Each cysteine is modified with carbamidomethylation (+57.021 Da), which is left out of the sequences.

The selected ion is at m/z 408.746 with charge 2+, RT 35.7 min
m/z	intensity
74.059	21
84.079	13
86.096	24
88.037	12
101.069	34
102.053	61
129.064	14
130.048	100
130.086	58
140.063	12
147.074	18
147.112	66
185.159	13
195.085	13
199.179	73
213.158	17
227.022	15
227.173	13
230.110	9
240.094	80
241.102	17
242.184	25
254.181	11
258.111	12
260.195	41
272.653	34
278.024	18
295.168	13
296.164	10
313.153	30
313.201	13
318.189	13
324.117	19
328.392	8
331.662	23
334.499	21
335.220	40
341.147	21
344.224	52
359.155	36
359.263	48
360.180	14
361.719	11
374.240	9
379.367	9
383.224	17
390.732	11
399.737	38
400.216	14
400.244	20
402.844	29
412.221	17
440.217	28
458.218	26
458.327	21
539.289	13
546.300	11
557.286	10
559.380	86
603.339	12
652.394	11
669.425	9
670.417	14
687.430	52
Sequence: [+42.0106]-SQTVVLK
Confidence in the match: very strong, 99%
Modified residues: acetylation on the N-terminus
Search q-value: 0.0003
From protein: Copper transport protein ATOX1 (L484_018316, W9QGD7)
Residues: 2-8
Observed mass: 815.477 Da
Stretches of unproven order: none
Interpreted peaks:
* 74.06 = imm. T
* 86.10 = imm. L/I
* 101.07 = imm. Q
* 102.05 = a1
* 130.05 = b1
* 130.09 = y1-17
* 147.11 = y1
* 213.16 = internal VL
* 230.11 = a2
* 240.09 = b2-18
* 242.18 = y2-18
* 258.11 = b2
* 260.20 = y2
* 335.22 = y6-18^2
* 341.15 = b3-18
* 344.22 = y6^2
* 359.16 = b3
* 359.26 = y3
* 399.74 = parent-18^2
* 440.22 = b4-18
* 458.22 = b4
* 458.33 = y4
* 539.29 = b5-18
* 557.29 = b5
* 559.38 = y5
* 669.43 = y6-18
* 670.42 = y6-17
* 687.43 = y6

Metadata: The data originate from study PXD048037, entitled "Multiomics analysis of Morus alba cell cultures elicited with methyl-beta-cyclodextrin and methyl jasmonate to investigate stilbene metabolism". Biological source: Morus alba. For digestion, trypsin was used. The measurements used 6550 iFunnel Q-TOF LC/MS as the mass spectrometer and CID for fragmentation.